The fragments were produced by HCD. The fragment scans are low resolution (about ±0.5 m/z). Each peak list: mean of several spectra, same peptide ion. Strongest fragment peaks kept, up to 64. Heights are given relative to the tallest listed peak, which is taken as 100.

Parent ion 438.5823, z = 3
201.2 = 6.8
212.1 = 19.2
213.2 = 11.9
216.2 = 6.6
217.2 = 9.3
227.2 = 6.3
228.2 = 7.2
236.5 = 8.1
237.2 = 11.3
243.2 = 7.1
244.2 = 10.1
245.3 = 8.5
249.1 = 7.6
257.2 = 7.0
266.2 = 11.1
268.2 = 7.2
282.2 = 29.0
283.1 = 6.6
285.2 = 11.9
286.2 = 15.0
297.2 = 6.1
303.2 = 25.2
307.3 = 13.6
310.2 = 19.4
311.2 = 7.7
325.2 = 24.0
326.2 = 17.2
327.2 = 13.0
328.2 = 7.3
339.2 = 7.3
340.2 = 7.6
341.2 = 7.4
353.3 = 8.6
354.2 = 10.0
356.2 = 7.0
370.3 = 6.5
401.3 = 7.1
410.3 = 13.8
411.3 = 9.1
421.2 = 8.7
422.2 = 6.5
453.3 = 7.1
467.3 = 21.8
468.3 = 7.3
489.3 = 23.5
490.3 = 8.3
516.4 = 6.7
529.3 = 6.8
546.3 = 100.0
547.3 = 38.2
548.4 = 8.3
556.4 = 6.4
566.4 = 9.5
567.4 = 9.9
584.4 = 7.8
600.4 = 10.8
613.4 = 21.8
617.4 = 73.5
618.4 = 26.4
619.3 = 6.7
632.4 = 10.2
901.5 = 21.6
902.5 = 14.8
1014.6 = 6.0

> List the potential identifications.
{"VSILGGGLAGWQR": 0.99}

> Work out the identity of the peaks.
282.2 (b(3)-18); 285.2 (y(2)-18); 286.2 (y(2)-17); 303.2 (y(2)); 489.3 (y(3)); 490.3 (y(3) 13C); 529.3 (y(4)-17); 546.3 (y(4)); 547.3 (y(4) 13C); 566.4 (b(7)-18); 584.4 (b(7)); 600.4 (y(5)-17); 617.4 (y(5)); 618.4 (y(5) 13C); 901.5 (y(9)); 902.5 (y(9) 13C); 1014.6 (y(10))

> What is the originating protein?
3-mercaptopyruvate sulfurtransferase (sseA, P31142), residues 116 to 128.